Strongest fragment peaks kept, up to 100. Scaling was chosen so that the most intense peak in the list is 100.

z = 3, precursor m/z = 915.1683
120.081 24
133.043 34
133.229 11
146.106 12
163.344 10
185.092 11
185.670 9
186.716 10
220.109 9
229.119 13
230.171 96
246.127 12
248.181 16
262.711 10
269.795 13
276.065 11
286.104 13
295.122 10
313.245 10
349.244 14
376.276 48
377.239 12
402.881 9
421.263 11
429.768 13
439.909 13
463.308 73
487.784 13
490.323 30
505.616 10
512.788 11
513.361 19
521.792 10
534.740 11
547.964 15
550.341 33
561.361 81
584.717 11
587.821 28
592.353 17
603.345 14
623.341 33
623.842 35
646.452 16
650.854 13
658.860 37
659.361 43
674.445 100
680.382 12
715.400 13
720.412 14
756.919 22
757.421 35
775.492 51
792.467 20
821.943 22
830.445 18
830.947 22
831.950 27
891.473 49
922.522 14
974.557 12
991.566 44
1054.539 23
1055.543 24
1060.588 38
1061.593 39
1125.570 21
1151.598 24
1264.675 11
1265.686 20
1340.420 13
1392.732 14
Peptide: [TMT6plex]-FLAITTDC[Carbamidomethyl]LQLLAYGNQESK[TMT6plex]
Confidence: 50%
Close rivals: [TMT6plex]-FLAITTDC[Carbamidomethyl]LQILAYGNQESK[TMT6plex] - 50%
Precursor neutral mass: 2742.483 Da
Ion assignments, assuming the first: 674.445 = b(4) | 230.171 = cleaved tag | 561.361 = b(3) | 463.308 = y(2) | 775.492 = b(5) | 891.473 = y(6) | 376.276 = y(1) | 991.566 = b(7) | 133.043 = imm(C(cam)) | 490.323 = b(2) | 1151.598 = b(8) | 1055.543 = y(7) 13C | 120.081 = imm(F) | 1054.539 = y(7) | 1125.570 = y(8) | 592.353 = y(3) | 646.452 = a(4) | 349.244 = a(1) | 1392.732 = b(10) | 720.412 = y(4) | 377.239 = b(1) | 1264.675 = b(9)

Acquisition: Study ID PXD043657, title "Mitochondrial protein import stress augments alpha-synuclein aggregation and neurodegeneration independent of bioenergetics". The sample derives from Mus musculus. Experimental condition: material: spinal cord, Triton X-100 insoluble fraction; extract: 0.5% Triton X-100 insoluble fraction. Digestion protease: trypsin. For these measurements the instrument was Orbitrap Fusion Lumos.